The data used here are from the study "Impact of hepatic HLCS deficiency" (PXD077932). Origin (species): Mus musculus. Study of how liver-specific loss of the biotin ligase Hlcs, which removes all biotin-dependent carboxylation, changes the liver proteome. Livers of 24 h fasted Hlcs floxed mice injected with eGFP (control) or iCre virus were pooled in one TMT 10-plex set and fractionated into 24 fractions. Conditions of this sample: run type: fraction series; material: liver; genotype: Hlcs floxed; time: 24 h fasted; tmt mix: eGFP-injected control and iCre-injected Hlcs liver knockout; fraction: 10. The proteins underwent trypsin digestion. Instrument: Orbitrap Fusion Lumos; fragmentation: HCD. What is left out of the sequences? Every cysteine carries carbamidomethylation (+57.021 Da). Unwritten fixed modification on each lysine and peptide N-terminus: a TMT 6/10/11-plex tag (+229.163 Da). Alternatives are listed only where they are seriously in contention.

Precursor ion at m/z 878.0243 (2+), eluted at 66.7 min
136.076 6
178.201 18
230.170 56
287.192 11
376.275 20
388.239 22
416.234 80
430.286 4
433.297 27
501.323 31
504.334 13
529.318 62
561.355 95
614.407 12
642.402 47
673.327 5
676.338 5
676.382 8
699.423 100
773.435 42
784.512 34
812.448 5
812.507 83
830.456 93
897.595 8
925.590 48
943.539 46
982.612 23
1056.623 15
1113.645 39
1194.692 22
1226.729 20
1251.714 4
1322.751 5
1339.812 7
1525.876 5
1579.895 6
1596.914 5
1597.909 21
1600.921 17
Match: GEILGLLGPDGAGK, probability 0.99
Formula: C73[13C]8H137N17[15N]2O23
Calculated mass: 1754.0344 Da
Mass error: -0.2 ppm
Intensity explained: 92%
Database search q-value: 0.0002
Protein match: ATP-binding cassette sub-family A member 6 (Abca6, Q8K441)
Protein positions: 1313-1326
Species: Mus musculus
Measured neutral mass: 1754.034 Da
Residues the ladder does not order: none
Ions assigned:
230.170	cleaved tag
287.192	b(1)
376.275	y(1)
388.239	a(2)
416.234	b(2)
433.297	y(2)
501.323	a(3)
504.334	y(3)
529.318	b(3)
561.355	y(4)
614.407	a(4)
642.402	b(4)
676.382	y(5)
699.423	b(5)
773.435	y(6)
784.512	a(6)
812.448	y(7)-H2O
812.507	b(6)
830.456	y(7)
897.595	a(7)
925.590	b(7)
943.539	y(8)
982.612	b(8)
1056.623	y(9)
1113.645	y(10)
1194.692	b(10)
1226.729	y(11)
1251.714	b(11)
1322.751	b(12)
1339.812	y(12)